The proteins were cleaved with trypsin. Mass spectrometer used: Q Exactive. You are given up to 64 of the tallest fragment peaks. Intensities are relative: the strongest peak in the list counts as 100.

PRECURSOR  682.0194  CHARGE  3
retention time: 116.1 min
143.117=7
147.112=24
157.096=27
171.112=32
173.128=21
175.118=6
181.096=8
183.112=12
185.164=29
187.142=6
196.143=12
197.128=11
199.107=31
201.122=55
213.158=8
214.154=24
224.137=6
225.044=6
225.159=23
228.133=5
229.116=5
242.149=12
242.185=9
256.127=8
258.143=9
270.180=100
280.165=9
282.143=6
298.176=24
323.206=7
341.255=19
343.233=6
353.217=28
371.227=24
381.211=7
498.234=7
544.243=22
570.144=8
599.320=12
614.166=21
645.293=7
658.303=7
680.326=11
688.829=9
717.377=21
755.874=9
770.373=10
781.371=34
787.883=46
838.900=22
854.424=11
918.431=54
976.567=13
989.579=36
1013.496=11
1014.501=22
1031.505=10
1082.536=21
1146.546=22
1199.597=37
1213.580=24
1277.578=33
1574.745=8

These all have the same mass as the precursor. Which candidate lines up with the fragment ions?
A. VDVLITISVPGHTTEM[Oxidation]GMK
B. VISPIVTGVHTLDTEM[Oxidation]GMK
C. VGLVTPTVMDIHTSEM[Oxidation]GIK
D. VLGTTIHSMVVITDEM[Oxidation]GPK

VGLVTPTVMDIHTSEM[Oxidation]GIK, candidate C. Matching the b and y ions to the spectrum gives 1 for A, 3 for B, 12 for C and 4 for D.

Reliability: highly likely, 95%
Peaks accounted for: 147.11 y1 | 680.33 y6 | 781.37 y7 | 918.43 y8 | 1031.51 y9 | 1146.55 y10 | 1277.58 y11 | 688.83 y12++ | 1574.75 y14 | 787.88 y14++ | 157.10 b2 | 270.18 b3 | 1013.50 y9-H2O | 1082.54 y10-CH4SO | 1213.58 y11-CH4SO | 755.87 y14-CH4SO++ | 717.38 b14-H2O++ | 242.19 a3 | 280.17 internal-VTP-H2O | 298.18 internal-VTP | 371.23 internal-GLVT | 544.24 internal-PTVMD